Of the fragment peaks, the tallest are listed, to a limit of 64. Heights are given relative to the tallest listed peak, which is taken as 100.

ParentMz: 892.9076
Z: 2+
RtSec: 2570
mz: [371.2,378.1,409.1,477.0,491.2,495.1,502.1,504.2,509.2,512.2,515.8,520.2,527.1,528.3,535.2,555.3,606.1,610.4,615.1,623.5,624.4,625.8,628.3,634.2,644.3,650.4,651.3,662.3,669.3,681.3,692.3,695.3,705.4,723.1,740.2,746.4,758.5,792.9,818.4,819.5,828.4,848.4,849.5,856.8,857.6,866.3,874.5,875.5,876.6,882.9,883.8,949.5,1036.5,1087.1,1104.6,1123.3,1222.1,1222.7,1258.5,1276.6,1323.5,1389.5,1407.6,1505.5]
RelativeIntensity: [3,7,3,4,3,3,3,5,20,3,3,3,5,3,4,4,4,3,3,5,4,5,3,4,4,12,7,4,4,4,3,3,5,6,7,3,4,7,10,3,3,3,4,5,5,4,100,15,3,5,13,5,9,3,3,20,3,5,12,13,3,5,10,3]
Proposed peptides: {"EANFTVSSMHGDMPQK(+6.02)": "99%"}
Modified residues: a heavy SILAC label on K16
Theoretical neutral mass: 1783.7965 Da
Precursor mass error: +2.3 ppm
Matched intensity: 36%
Cleavages seen: 10 of 15
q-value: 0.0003
Precursor neutral mass: 1783.801 Da
Order not shown by the fragments: N3-F4, S8-M9, G11-D12, P14-K16
Identified fragments:
378.1	y3+
509.2	y4+
681.3	y6+
818.4	y7+
1036.5	y9+
1123.3	y10+
1222.7	y11+
1323.5	y12+
792.9	y14++
828.4	y15++
662.3	b6+
1104.6	b10+
1276.6	b12+
1407.6	b13+
491.2	y4-H2O+
644.3	b6-H2O+
1258.5	b12-H2O+
1389.5	b13-H2O+
535.2	a5+
634.2	a6+
883.8	parent-H2O++

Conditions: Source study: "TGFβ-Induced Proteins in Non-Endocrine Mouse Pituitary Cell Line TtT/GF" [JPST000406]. Sample organism: Mus musculus. The study asks which proteins are induced by TGFβ in the mouse pituitary cell line TtT/GF, which has folliculostellate and pericyte-like properties. SILAC was used: vehicle-treated cells in light medium were mixed with heavy-labelled cells treated with TGFβ or with the TGFβ receptor I inhibitor SB431542, in three experiments, with fractionated samples measured twice. TtT/GF cells SILAC-labelled (light Arg/Lys vs 13C6 Arg/Lys); vehicle (light) mixed with TGFβ or SB431542 (heavy) samples; proteins fractionated into about 24 fractions; LC-MS/MS on LTQ Orbitrap. Experimental condition: strain: TtT/GF; material: cultured cells; silac mix: vehicle (light) and SB431542 TGFβ receptor I inhibitor (heavy); fraction: fraction 8. The peptides come from proteins digested with trypsin. Instrument | LTQ Orbitrap. Expect fragment mass errors of up to 0.5 m/z.